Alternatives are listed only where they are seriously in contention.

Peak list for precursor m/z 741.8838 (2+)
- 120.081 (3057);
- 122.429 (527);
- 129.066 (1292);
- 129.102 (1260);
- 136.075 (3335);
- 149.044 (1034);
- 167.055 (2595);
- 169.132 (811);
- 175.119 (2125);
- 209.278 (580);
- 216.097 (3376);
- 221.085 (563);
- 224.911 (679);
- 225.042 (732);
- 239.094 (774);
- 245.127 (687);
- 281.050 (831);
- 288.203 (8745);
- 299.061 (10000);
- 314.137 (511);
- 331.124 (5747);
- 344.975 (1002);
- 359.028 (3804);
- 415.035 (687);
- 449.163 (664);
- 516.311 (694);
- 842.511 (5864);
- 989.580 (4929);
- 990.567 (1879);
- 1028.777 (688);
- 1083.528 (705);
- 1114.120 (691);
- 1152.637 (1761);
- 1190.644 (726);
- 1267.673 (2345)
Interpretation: TNDYFVNLLDIR (almost certain, 99%)
Modified residues: none | Molecular formula: C67H103N17O21 | Precursor mass error: +1.1 ppm | Matched intensity: 55% | Backbone bonds with an ion: 7 of 11 | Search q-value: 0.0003 | From protein: Catalase-peroxidase (katG, A0AA44WD45) | Taxon: Verticillium dahliae | Observed mass: 1481.753 Da
Peak annotations:
  120.081 immonium F
  136.075 immonium Y
  175.119 y1
  216.097 b2
  288.203 y2
  331.124 b3
  516.311 y4
  842.511 y7
  989.580 y8
  1152.637 y9
  1267.673 y10

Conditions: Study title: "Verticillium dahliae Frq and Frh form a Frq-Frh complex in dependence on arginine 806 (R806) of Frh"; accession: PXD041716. Origin (species): Verticillium dahliae JR2. The study tests whether the clock proteins Frq and Frh of the plant pathogenic fungus Verticillium dahliae form a complex, and whether this depends on arginine 806 of Frh. GFP pull-downs from strains expressing Frh-GFP or Frh(R806H)-GFP were compared with a wild-type control carrying free GFP, in three biological replicates. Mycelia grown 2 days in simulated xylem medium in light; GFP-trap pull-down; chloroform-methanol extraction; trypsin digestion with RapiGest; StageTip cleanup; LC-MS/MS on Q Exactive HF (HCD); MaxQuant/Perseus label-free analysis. The proteins were cleaved with trypsin. Instrument of acquisition: Q Exactive HF. Fragments with a clear isotope pattern were recalculated as singly charged ions.